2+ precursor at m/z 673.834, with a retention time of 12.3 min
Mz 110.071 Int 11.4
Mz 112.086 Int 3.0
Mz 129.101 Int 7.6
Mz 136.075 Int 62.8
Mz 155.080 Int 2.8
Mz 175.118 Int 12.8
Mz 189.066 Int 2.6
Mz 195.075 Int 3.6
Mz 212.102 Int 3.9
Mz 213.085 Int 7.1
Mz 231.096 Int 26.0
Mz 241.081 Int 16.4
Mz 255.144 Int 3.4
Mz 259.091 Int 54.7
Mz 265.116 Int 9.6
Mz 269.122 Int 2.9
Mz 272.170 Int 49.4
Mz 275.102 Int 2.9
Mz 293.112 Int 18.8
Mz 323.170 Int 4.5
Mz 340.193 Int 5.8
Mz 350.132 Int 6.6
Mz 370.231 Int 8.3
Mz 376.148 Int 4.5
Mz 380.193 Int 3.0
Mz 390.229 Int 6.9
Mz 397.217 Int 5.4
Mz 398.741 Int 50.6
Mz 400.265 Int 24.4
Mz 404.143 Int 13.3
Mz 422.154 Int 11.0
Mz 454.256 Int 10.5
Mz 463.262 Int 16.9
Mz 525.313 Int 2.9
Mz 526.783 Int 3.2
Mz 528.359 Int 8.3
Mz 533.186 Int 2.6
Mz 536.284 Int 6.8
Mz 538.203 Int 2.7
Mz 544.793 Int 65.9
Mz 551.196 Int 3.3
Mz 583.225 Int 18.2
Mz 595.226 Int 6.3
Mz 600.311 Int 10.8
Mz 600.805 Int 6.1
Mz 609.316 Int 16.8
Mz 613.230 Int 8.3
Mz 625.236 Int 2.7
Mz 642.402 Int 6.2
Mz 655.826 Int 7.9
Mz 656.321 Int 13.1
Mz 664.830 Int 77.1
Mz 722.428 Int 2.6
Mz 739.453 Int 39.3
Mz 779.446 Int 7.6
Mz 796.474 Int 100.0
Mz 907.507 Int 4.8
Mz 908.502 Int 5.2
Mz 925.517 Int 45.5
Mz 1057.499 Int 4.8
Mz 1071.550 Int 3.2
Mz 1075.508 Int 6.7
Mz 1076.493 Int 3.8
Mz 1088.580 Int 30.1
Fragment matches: 175.12 = y1, 272.17 = y2, 400.27 = y3, 528.36 = y4, 642.40 = y5, 739.45 = y6, 370.23 = y6++, 796.47 = y7, 398.74 = y7++, 925.52 = y8, 463.26 = y8++, 1088.58 = y9, 544.79 = y9++, 609.32 = y10++, 259.09 = b2, 422.15 = b3, 551.20 = b4, 1075.51 = b9, 255.14 = y2-NH3, 722.43 = y6-NH3, 779.45 = y7-NH3, 390.23 = y7-NH3++, 907.51 = y8-H2O, 454.26 = y8-H2O++, 1071.55 = y9-NH3, 536.28 = y9-NH3++, 600.31 = y10-H2O++, 600.81 = y10-NH3++, 241.08 = b2-H2O, 404.14 = b3-H2O, 533.19 = b4-H2O, 1057.50 = b9-H2O, 231.10 = a2, 664.83 = prec-H2O++, 155.08 = internal GP, 212.10 = internal PN, 265.12 = internal EY-CO, 269.12 = internal GPN, 275.10 = internal EY-H2O, 293.11 = internal EY, 340.19 = internal PNK, 350.13 = internal YEG, 397.22 = internal GPNK, 112.09 = immonium R-NH3, 136.08 = immonium Y, 908.50 = y8-H2O M+1
Top candidate: EEYEGPNKKPR, probability 0.99
Chemical formula: C58H91N17O20
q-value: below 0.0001
Protein: Splicing factor, proline- and glutamine-rich (SFPQ, P23246)
Location: 696-706
Species: Homo sapiens
Observed mass: 1345.653 Da
Residues the ladder does not order: none

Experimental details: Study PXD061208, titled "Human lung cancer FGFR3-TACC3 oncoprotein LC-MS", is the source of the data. Sampled organism(s): Homo sapiens. Sample details: strain: A549; material: cell lysate immunoprecipitate; extract: anti-FLAG immunoprecipitation. The proteins had been digested by trypsin. Acquisition: HCD on Orbitrap Exploris 480.